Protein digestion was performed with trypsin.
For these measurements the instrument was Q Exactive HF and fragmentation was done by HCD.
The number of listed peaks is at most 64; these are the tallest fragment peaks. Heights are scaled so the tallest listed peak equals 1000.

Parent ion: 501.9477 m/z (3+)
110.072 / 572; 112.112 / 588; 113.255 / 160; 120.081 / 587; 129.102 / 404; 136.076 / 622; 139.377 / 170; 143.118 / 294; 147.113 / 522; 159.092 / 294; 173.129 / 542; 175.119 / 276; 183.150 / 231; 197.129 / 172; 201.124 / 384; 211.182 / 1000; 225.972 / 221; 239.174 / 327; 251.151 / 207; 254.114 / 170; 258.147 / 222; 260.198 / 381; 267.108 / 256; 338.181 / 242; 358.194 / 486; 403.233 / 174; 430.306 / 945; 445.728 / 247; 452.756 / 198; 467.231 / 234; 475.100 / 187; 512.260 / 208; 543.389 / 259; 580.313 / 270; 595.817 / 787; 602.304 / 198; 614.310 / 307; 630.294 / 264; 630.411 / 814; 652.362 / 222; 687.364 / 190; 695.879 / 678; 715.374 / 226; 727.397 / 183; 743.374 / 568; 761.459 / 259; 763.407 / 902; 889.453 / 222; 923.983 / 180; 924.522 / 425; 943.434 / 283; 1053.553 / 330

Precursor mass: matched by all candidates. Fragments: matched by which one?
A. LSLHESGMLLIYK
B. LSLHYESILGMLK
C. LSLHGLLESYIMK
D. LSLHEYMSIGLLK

Which one? D, LSLHEYMSIGLLK.

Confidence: very high, 99%
Peaks accounted for:
  110.072 H immonium
  129.102 y1-H2O
  136.076 Y immonium
  147.113 y1
  173.129 a2
  201.124 b2
  251.151 internal LH
  258.147 internal SIG
  260.198 y2
  267.108 internal HE
  338.181 internal SLH
  430.306 y4
  543.389 y5
  580.313 b5
  595.817 y10^2+
  630.411 y6
  652.362 y11^2+
  687.364 y12-NH3^2+
  695.879 y12^2+
  715.374 a6
  743.374 b6
  761.459 y7
  924.522 y8
  943.434 b8-H2O
  1053.553 y9